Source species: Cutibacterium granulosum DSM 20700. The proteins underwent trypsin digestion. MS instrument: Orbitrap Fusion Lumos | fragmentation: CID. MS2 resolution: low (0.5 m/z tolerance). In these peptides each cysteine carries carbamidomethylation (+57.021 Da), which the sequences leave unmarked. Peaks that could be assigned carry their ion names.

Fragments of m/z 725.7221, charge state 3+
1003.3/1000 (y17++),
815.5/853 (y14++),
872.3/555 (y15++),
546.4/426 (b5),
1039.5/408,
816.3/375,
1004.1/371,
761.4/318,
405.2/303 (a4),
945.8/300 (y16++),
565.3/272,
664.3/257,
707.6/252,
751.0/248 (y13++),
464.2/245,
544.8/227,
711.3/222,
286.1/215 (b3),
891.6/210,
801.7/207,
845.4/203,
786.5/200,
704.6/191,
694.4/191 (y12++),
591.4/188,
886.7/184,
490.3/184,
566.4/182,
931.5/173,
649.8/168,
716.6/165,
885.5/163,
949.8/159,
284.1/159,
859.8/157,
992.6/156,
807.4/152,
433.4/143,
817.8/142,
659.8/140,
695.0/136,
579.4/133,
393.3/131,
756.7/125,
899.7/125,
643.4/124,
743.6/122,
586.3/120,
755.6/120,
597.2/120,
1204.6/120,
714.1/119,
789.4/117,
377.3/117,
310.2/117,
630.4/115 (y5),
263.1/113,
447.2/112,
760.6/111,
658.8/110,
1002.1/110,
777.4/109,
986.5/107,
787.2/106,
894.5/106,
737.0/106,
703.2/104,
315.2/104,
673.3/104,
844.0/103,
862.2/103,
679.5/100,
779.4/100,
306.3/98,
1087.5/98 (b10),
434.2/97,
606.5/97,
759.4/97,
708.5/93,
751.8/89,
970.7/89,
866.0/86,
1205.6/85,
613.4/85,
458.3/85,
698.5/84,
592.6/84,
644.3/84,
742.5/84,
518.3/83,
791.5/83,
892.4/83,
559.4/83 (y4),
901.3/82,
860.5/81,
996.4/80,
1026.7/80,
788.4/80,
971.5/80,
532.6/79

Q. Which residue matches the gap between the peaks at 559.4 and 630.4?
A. Between the peaks lies a gap of 71.0, matching alanine (A), for which the residue mass is 71.0.

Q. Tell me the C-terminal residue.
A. R, arginine.

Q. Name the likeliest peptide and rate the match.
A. VADFIELAEVMVLDALDRR
Reliability: 99%

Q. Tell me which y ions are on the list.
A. y4, y5, y12, y13, y14, y15, y16 and y17.